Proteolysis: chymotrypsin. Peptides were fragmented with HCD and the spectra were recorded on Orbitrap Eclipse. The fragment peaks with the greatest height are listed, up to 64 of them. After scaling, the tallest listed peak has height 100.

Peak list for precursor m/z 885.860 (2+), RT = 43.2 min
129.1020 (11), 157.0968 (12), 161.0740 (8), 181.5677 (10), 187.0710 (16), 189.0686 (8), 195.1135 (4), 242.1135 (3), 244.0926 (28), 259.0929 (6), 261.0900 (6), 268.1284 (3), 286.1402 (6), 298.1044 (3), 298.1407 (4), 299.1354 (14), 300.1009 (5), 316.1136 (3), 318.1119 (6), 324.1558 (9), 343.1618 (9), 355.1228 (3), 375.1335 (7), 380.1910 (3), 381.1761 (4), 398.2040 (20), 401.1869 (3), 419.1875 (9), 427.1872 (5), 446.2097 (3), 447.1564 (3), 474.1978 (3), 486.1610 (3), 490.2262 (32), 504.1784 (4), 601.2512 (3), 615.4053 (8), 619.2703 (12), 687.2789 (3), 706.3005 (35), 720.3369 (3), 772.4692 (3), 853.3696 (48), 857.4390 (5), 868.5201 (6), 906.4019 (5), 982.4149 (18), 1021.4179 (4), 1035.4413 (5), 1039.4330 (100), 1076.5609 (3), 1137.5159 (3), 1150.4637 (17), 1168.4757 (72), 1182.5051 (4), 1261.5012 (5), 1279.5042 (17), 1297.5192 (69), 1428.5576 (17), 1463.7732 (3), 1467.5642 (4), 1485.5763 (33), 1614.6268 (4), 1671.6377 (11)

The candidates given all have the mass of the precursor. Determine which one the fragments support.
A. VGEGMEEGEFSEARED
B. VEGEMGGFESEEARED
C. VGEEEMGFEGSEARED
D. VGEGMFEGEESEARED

A = VGEGMEEGEFSEARED.

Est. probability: 0.99
Peaks accounted for: y9 (1039.43); y10 (1168.48); y11 (1297.52); y7 (853.37); y6 (706.30); y13 (1485.58); y4 (490.23); internal-GEG (244.09); y8 (982.41); y11-H2O (1279.50); y12 (1428.56); y10-H2O (1150.46); internal-GE (187.07); y5 (619.27); b2 (157.10); y15 (1671.64); a2 (129.10); b4 (343.16); y3 (419.19); internal-GM (189.07); internal-GM-CO (161.07); internal-GEGM (375.13); internal-EE (259.09); internal-ME (261.09); internal-EGM (318.11); b3 (286.14); internal-EGM-H2O (300.10); y9-H2O (1021.42); y13-H2O (1467.56); y14 (1614.63); internal-EGME (447.16); b5 (474.20); b3-H2O (268.13); internal-EEG-H2O (298.10); internal-EEG (316.11); a5 (446.21)